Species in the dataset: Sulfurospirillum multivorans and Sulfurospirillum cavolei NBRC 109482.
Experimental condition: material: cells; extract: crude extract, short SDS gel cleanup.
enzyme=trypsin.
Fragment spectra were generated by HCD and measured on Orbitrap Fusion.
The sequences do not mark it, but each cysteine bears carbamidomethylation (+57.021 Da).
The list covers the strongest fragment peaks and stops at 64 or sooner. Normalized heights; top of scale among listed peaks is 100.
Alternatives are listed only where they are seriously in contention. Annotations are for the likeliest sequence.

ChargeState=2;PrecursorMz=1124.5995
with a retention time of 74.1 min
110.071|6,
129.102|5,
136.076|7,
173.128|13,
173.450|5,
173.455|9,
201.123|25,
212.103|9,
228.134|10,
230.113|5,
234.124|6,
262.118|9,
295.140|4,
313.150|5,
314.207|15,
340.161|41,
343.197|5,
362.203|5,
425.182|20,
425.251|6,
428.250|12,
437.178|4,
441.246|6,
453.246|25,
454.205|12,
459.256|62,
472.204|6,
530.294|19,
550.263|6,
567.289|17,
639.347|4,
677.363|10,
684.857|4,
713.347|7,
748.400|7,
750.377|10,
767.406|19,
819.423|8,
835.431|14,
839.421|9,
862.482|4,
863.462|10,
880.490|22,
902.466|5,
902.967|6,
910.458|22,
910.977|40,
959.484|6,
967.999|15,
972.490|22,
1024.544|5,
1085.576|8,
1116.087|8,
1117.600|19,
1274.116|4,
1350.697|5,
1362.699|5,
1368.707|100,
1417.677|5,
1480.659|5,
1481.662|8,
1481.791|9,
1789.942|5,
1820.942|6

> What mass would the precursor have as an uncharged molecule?
M = (m/z − 1.00728) × 2 = 2247.184 Da.

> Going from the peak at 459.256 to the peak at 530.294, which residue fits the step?
They sit 71.038 apart, and that matches alanine (A) (residue mass 71.037).

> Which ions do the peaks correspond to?
110.071 = imm H, 129.102 = y1-H2O, 173.128 = a2, 201.123 = b2, 212.103 = int. NP, 228.134 = int. IN, 295.140 = int. PSQ-H2O, 313.150 = int. PSQ, 314.207 = b3, 340.161 = int. PNQ, 362.203 = y3, 428.250 = b4, 441.246 = y4-H2O, 453.246 = int. PNQI, 454.205 = int. NPNQ, 459.256 = y4, 530.294 = y5, 639.347 = b6, 677.363 = y6, 684.857 = y12++, 748.400 = y7, 750.377 = b7-NH3, 767.406 = b7, 835.431 = y8, 862.482 = b8-H2O, 863.462 = b8-NH3, 880.490 = b8, 902.466 = y16-NH3++, 902.967 = y16-NH3++ 13C, 910.977 = y16++, 959.484 = y17-NH3++, 967.999 = y17++, 972.490 = y9, 1024.544 = y18++, 1085.576 = y10, 1116.087 = precursor-NH3++, 1350.697 = y12-H2O, 1368.707 = y12, 1481.791 = y13, 1789.942 = b16, 1820.942 = y16

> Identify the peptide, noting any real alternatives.
SLINPNQIPWLHSAFAPSQK (firm)

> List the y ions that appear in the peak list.
y3, y4, y5, y6, y7, y8, y9, y10, y12, y13, y16, y17 and y18.

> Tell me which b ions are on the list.
b2, b3, b4, b6, b7, b8 and b16.